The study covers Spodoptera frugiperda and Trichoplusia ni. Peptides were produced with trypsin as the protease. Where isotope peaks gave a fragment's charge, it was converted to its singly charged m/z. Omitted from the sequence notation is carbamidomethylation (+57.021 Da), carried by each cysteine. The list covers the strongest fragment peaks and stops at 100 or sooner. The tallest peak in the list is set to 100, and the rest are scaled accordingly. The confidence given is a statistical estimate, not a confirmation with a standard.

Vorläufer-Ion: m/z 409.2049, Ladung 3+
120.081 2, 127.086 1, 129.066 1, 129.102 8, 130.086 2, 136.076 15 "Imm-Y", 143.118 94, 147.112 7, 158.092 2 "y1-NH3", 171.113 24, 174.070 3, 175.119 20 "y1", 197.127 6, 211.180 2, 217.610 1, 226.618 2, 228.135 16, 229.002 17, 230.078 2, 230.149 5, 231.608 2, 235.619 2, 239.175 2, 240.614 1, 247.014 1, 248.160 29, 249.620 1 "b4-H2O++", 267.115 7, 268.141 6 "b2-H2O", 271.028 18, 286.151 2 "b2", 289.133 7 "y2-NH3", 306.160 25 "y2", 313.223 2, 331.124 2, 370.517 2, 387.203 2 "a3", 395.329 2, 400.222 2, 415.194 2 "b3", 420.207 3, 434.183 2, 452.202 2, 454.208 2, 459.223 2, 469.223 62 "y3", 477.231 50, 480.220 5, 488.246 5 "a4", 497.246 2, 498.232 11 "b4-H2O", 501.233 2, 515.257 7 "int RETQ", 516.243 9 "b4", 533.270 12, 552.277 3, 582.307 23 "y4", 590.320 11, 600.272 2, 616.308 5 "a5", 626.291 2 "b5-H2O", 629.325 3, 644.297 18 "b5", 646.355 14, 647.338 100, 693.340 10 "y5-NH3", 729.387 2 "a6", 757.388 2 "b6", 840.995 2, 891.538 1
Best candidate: ERETQLYMR
Match confidence: 0.99
Calculated monoisotopic mass: 1224.5921 Da
Precursor mass error: +0.6 ppm
Intensity explained: 33%
Bonds covered: 7 of 8
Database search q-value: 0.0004
Protein: Probable ATP-dependent RNA helicase spindle-E (LOC113498636, A0A7E5W1P0)
Location: 64-72
Measured neutral mass: 1224.593 Da